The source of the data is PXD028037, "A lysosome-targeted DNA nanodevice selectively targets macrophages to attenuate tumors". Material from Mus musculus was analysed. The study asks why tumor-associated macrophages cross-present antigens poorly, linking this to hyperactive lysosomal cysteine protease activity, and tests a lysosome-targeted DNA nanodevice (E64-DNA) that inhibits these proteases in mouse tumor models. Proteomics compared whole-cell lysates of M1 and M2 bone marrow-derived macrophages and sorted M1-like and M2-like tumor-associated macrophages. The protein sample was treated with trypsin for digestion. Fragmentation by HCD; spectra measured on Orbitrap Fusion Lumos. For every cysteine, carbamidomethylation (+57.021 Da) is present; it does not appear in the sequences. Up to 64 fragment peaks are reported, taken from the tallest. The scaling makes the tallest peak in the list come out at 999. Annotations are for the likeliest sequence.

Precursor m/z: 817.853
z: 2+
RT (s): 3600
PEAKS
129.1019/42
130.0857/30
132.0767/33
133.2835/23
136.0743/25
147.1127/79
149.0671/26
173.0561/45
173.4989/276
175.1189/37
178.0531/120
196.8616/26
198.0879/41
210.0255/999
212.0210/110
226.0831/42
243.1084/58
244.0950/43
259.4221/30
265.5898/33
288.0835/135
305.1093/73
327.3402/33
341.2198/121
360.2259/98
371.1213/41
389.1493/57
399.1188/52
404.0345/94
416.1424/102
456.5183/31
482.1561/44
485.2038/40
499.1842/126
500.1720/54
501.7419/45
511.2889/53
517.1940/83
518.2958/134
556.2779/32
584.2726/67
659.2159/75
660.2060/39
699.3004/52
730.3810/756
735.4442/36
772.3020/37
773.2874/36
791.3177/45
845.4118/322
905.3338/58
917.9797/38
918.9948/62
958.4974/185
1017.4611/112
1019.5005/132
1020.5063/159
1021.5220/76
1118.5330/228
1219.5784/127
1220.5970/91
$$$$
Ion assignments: 147.1127 y1+; 360.2259 y3+; 518.2958 y5+; 730.3810 y7+; 845.4118 y8+; 958.4974 y9+; 1118.5330 y10+; 1219.5784 y11+; 173.0561 b2+; 288.0835 b3+; 416.1424 b4+; 517.1940 b5+; 905.3338 b8+; 129.1019 y1-H2O+; 130.0857 y1-NH3+; 399.1188 b4-NH3+; 499.1842 b5-H2O+; 500.1720 b5-NH3+; 659.2159 b6-H2O+; 660.2060 b6-NH3+; 772.3020 b7-H2O+; 773.2874 b7-NH3+; 244.0950 internal DQ; 389.1493 internal CLD; 485.2038 internal PDSAN; 584.2726 internal PDSANV
Best hit: N(+0.98)GDQTCLDPDSANVK
Estimated confidence: 98%
Other contenders: none in contention
Modifications: deamidation on N1
Formula: C64H103N19O29S
Calculated monoisotopic mass: 1633.6890 Da
Share of listed intensity explained: 48%
Backbone bonds with an ion: 10 of 14
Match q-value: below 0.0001